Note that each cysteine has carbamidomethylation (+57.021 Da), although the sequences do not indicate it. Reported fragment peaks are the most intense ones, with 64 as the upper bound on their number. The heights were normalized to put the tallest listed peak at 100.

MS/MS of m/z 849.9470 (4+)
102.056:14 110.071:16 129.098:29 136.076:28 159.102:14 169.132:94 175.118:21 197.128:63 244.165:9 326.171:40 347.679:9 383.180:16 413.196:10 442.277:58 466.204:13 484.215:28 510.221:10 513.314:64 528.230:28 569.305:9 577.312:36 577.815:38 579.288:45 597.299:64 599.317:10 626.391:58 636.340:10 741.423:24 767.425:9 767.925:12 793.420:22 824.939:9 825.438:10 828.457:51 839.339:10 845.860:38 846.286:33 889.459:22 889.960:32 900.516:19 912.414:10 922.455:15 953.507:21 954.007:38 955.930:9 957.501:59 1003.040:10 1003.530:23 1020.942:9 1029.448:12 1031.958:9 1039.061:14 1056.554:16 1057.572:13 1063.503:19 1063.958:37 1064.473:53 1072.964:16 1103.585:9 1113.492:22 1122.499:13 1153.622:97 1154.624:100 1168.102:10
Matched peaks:
175.118 y1 +R
767.425 y12^2+
824.939 y13^2+ +D
889.459 y14^2+ +E
953.507 y15^2+ +K
1003.040 y16^2+ +V
900.516 b8
102.056 imm. E
110.071 imm. H
136.076 imm. Y
767.925 y12^2+ 13C
825.438 y13^2+ 13C
889.960 y14^2+ 13C
954.007 y15^2+ 13C
Putative IDs:
1) RTEVLTSLYEEAVKEDNTIHWTRPQKPR (0.90)
PTMs: none
Elemental formula: C149H238N44O47
Backbone bonds with an ion: 7 of 27
From protein: Alpha-2-macroglobulin (A2M, Q7SIH1)
Location: 1200-1227
Organism: Bos taurus
Looks chimeric with: SGTHTLPVEQGDMQGHFSM[Oxidation]SVPVESDIAPVAR, 4+, precursor 849.66. Ions: y4 442.277, b5 484.215, y5 513.314, b6 597.299, y7 741.423, b8 793.420, y8 828.457, y9 957.501, y11 1153.622

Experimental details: The study's record names Homo sapiens and Mycobacterium tuberculosis H37Rv. Conditions of this sample: material: exhaled breath condensate; extract: total protein, trypsin digest. Cleavage enzyme: trypsin. Acquisition instrument: Q Exactive HF-X.